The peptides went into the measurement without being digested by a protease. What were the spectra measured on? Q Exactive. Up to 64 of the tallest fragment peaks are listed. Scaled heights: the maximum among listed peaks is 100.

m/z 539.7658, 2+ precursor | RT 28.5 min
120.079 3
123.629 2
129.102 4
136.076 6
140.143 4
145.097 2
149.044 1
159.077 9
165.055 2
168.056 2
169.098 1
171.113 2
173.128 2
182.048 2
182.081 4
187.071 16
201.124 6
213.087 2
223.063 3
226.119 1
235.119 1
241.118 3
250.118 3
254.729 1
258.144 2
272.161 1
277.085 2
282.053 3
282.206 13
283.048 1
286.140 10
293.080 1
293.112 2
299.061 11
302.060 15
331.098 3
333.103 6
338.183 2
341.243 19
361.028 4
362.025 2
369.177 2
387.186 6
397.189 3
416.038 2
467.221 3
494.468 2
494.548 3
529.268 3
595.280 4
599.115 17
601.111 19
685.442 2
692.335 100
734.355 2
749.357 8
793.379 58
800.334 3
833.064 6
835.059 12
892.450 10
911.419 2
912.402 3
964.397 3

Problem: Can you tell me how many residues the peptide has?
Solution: 9 residues in total.

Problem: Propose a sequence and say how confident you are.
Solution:
1. DAVTPQERY (confident)

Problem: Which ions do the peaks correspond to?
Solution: 136.076 -> Y immonium, 159.077 -> a2, 171.113 -> internal AV, 173.128 -> internal VT-CO, 182.081 -> y1, 187.071 -> b2, 201.124 -> internal VT, 226.119 -> internal PQ, 258.144 -> a3, 272.161 -> internal AVT, 286.140 -> b3, 338.183 -> y2, 369.177 -> b4-H2O, 387.186 -> b4, 397.189 -> y6++, 467.221 -> y3, 595.280 -> y4, 692.335 -> y5, 793.379 -> y6, 892.450 -> y7

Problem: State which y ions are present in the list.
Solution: y1, y2, y3, y4, y5, y6 and y7.

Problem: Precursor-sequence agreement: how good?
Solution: With a calculated m/z of 539.7618, the error comes to +7.4 ppm.

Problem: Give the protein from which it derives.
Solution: Cyanocobalamin reductase / alkylcobalamin dealkylase (MMACHC, Q9Y4U1), residues 207 to 215.